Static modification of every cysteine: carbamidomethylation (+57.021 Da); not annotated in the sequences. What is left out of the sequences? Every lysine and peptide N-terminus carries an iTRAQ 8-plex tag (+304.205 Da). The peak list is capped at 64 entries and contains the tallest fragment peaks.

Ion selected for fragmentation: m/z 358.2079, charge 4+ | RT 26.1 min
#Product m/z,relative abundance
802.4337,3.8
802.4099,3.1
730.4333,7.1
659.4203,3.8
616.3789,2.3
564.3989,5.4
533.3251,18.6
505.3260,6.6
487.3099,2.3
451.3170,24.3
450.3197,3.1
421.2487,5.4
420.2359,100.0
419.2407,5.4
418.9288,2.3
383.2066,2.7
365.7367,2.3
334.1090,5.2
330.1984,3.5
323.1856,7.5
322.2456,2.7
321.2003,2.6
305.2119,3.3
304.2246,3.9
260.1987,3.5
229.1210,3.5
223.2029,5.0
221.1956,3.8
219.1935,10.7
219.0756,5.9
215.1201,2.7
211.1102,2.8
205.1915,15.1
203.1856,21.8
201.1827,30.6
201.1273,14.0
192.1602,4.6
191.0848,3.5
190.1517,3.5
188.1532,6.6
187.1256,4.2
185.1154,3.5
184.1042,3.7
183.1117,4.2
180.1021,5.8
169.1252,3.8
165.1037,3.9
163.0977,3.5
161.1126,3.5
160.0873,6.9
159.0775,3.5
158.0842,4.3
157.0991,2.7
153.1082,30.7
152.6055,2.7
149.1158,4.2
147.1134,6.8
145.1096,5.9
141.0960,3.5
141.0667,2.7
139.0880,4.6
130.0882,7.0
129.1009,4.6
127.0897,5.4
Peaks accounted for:
451.3170	y1
564.3989	y2
420.2359	b1
533.3251	b2
505.3260	a2
334.1090	int(M(+15.99)AD)
305.2119	intact tag
Call: DLM(+15.99)ADLK
P(correct): 0.95
Molecular formula: C48[13C]14H108N14[15N]2O19S | Monoisotopic mass: 1428.8108 Da | Explained intensity: 33% | Bond coverage: 4 of 6 | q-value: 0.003 | Source protein: Annexin (ANXA6, A0ABI7Y8N5) | Species: Felis catus

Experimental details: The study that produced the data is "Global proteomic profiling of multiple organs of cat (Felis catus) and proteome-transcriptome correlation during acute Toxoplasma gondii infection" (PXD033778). The sample was prepared from Felis catus. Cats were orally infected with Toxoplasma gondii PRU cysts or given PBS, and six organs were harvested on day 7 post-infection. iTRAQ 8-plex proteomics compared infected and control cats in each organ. Recorded for this sample: time: 7 days post-infection. Proteins were subjected to digestion with trypsin. For these measurements the instrument was TripleTOF 5600.